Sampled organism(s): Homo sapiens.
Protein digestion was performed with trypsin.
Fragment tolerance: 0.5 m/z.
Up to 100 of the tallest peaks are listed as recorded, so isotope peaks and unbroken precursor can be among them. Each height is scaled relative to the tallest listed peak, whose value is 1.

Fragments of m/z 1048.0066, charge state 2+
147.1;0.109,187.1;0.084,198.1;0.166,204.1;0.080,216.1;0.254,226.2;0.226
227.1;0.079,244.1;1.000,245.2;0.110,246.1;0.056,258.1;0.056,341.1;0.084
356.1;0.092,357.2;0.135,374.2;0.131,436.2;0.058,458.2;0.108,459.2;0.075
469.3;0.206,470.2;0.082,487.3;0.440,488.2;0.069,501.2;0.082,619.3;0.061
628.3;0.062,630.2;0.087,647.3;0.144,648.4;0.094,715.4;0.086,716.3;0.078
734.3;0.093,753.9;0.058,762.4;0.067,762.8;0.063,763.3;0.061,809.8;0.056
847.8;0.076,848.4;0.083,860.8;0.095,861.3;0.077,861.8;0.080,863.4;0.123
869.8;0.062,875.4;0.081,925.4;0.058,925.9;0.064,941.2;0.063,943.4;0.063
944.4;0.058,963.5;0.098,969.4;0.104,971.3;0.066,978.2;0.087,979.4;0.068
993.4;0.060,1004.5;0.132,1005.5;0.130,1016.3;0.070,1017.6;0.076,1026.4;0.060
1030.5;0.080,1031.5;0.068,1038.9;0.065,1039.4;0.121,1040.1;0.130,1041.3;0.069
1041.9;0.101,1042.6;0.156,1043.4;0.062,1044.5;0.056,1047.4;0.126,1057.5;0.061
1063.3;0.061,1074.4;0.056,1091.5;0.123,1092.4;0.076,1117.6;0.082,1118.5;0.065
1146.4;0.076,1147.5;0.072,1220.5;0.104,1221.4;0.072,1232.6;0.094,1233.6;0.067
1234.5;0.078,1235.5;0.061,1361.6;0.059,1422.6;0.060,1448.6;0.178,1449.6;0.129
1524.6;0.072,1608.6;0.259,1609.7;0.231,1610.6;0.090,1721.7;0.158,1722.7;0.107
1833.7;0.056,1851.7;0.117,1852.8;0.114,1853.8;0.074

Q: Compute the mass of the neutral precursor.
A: Evaluating 2 × (m/z − 1.00728) gives 2093.999 Da.

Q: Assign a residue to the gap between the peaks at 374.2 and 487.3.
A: Observed difference: 113.1. Matching residue: leucine or isoleucine (L/I). Residue mass: 113.1.

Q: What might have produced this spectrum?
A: ASSKIC[+57.0215]SEDIEC[+57.0215]SGLTIPK
Estimated probability: 99%

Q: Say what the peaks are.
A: 147.1 y(1) | 226.2 y(2)-H2O | 244.1 y(2) | 246.1 b(3) | 356.1 b(4)-H2O | 357.2 y(3) | 374.2 b(4) | 458.2 y(4) | 469.3 b(5)-H2O | 487.3 b(5) | 488.2 b(5) M+1 | 619.3 a(6) | 628.3 y(6) | 630.2 b(6)-NH3 | 647.3 b(6) | 715.4 y(7) | 734.3 b(7) | 762.8 b(14)^2 | 863.4 b(8) | 875.4 y(8) | 925.4 y(16)^2 | 969.4 y(17)^2 | 978.2 b(9) | 979.4 b(9) M+1 | 1004.5 y(9) | 1038.9 precursor-H2O^2 | 1074.4 b(10)-NH3 | 1091.5 b(10) | 1092.4 b(10) M+1 | 1117.6 y(10) | 1118.5 y(10) M+1 | 1220.5 b(11) | 1221.4 b(11) M+1 | 1232.6 y(11) | 1233.6 y(11) M+1 | 1361.6 y(12) | 1448.6 y(13) | 1524.6 b(14) | 1608.6 y(14) | 1609.7 y(14) M+1 | 1721.7 b(16)-NH3 or y(15) | 1851.7 b(17) | 1852.8 b(17) M+1

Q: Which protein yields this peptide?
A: Plakophilin-1 (PKP1, Q13835), residues 231 to 249.

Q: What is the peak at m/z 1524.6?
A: The peak at m/z 1524.6 belongs to b(14), i.e. the first 14 residues (ASSKICSEDIECSG), charge 1+.